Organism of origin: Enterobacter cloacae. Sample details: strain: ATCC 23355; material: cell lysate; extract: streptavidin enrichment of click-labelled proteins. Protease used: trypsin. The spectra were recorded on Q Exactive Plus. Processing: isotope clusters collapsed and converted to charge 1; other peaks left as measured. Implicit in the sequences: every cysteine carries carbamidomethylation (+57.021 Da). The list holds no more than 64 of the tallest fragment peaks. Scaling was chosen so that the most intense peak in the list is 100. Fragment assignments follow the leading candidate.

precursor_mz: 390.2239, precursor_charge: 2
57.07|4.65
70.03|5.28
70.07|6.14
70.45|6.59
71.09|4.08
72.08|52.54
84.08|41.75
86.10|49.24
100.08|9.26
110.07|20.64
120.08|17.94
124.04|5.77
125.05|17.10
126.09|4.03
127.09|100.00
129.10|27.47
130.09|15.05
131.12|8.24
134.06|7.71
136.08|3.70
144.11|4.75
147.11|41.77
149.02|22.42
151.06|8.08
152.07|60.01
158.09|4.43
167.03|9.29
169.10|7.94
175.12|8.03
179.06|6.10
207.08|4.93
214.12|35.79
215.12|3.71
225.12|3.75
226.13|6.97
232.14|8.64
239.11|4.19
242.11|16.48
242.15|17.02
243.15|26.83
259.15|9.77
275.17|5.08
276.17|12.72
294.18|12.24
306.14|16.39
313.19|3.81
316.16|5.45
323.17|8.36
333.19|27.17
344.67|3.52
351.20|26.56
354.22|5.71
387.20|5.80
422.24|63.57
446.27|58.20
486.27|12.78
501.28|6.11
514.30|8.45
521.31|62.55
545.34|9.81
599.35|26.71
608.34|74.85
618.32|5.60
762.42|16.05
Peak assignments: y1 = 147.11 | y2 = 294.18 | y3 = 351.20 | y4 = 422.24 | y5 = 521.31 | y6 = 608.34 | b5 = 486.27 | y1-18 = 129.10 | y1-17 = 130.09 | b2-17 = 242.11 | a1 = 144.11 | imm. V = 72.08 | imm. K-17 = 84.08 | imm. F = 120.08
Candidate sequences:
1. K[Carbamyl]SVAGFK - fair
2. [Carbamyl]-KSVAGFK - speculative
Same sequence; the site is what is uncertain.
Precursor neutral mass: 778.433 Da